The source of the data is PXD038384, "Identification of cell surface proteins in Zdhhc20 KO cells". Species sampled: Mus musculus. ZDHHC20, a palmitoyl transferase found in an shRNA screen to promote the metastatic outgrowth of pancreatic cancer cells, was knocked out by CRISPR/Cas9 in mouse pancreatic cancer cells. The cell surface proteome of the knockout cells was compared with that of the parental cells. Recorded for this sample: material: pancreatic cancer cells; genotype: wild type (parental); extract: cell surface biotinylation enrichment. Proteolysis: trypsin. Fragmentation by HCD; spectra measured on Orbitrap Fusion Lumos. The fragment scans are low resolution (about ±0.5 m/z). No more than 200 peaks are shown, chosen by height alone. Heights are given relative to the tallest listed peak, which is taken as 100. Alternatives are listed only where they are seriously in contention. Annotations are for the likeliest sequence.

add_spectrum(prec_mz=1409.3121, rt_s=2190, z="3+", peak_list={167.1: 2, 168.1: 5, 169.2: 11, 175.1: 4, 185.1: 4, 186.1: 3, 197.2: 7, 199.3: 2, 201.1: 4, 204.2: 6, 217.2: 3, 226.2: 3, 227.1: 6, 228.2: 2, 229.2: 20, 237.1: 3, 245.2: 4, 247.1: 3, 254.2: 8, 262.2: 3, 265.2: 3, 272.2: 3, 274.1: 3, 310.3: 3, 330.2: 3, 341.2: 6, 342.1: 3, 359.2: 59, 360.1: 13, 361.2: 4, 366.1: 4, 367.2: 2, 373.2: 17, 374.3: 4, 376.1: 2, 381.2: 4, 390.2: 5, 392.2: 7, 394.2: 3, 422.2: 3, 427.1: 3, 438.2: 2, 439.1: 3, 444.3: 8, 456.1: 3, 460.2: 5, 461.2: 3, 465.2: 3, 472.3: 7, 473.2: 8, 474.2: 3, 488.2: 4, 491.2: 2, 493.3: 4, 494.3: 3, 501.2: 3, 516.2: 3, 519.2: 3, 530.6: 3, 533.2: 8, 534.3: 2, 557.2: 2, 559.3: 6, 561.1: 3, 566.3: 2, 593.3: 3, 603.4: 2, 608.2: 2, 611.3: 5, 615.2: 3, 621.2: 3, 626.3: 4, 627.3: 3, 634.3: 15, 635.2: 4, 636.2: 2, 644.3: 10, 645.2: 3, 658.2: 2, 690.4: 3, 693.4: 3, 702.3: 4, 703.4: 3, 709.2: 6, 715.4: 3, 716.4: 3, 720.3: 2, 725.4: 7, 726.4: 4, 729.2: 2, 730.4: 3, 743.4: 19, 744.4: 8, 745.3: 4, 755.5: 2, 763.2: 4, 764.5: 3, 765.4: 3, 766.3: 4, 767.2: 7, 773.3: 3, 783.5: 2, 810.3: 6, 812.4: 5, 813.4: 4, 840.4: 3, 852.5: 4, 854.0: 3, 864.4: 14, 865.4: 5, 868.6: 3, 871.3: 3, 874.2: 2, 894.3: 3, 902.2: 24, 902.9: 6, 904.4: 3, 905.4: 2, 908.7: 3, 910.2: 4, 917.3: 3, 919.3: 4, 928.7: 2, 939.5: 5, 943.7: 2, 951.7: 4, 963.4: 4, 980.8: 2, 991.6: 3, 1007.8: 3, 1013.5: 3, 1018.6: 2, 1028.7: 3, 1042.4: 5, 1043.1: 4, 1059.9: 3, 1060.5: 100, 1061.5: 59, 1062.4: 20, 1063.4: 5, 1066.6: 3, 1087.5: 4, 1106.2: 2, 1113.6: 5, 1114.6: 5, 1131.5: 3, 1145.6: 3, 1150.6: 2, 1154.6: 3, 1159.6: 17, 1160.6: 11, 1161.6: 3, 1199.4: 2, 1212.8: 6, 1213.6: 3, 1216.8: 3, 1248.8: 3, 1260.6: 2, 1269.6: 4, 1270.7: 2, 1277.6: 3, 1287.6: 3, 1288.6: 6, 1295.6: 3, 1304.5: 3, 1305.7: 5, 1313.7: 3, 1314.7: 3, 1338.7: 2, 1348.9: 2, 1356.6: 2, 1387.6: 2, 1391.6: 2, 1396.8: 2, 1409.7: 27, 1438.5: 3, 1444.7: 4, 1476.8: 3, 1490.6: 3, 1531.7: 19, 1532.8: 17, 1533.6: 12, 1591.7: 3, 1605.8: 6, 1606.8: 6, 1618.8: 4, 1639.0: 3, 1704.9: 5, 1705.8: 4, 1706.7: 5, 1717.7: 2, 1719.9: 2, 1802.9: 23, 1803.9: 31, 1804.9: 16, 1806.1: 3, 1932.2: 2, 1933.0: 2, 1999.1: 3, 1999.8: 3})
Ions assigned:
y1 175.1
y2 262.2
y3 359.2
y6 634.3
y7 763.2
y8 864.4
y9 963.4
y10 1060.5
y11 1159.6
y12 1287.6
y12^2 644.3
y14 1531.7
y15 1618.8
y17 1802.9
y17^2 902.2
b2 229.2
b3 392.2
b4 493.3
b12 1391.6
b13 1490.6
y3-H2O 341.2
y12-H2O 1269.6
a2 201.1
y3 M+1 360.1
y6 M+1 635.2
y8 M+1 865.4
y10 M+1 1061.5
y11 M+1 1160.6
y14 M+1 1532.8
y17 M+1 1803.9
ID: VEYTPYEEGVHSVDVTYDGSPVPSSPFQVPVTEGCDPSR, 0.98
Modifications: none | Precursor error: +0.8 ppm | Bond coverage: 18 of 38 | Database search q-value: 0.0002 | Protein: Filamin-A (Flna, Q8BTM8) | Species: Mus musculus | Precursor neutral mass: 4224.914 Da